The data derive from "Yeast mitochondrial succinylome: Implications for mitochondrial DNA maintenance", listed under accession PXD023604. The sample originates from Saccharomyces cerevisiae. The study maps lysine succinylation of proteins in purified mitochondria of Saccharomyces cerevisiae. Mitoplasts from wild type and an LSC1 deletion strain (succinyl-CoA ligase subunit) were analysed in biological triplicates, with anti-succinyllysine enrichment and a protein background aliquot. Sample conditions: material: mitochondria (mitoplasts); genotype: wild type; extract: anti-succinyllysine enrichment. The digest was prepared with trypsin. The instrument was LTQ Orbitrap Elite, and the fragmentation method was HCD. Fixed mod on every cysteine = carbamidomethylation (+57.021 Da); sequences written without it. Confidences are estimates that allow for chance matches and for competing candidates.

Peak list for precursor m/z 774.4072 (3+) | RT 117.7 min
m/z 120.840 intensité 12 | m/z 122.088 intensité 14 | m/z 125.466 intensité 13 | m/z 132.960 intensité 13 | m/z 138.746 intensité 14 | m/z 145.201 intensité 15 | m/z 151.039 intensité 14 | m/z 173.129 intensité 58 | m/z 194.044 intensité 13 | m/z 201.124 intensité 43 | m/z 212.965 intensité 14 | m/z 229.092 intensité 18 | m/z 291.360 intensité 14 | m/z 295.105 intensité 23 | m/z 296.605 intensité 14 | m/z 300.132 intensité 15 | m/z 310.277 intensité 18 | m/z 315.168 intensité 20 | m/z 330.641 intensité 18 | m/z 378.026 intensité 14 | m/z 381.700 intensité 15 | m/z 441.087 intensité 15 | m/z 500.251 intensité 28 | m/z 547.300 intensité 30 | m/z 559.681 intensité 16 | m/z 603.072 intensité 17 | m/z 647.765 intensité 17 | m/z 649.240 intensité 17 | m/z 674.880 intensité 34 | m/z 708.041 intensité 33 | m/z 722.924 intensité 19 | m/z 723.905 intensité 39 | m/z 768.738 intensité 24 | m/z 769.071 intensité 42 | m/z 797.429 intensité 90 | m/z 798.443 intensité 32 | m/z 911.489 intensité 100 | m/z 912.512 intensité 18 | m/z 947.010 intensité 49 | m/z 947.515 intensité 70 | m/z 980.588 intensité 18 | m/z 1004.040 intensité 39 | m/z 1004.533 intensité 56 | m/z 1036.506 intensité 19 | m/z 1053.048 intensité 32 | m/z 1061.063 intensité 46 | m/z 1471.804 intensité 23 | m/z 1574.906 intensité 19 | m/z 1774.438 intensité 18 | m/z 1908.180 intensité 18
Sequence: SLNNAK[Succinyl]FVNTNPVKFPGFAR [strong, 90%]
Monoisotopic mass: 2320.1964 Da | Explained intensity: 56% | Cleavages seen: 7 of 19 | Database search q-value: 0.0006 | Protein: Oxalate--CoA ligase (PCS60, P38137) | Residues: 168-187
Assigned peaks:
a2: 173.129
b2: 201.124
internal NN: 229.092
internal NNA: 300.132
b3: 315.168
b5: 500.251
y5: 547.300
y13²⁺: 723.905
precursor-NH3³⁺: 768.738
precursor-NH3³⁺ isotope: 769.071
y14²⁺: 797.429
y15²⁺: 911.489
y16²⁺: 947.010
y16²⁺ isotope: 947.515
y17²⁺: 1004.040
y17²⁺ isotope: 1004.533
y18²⁺: 1061.063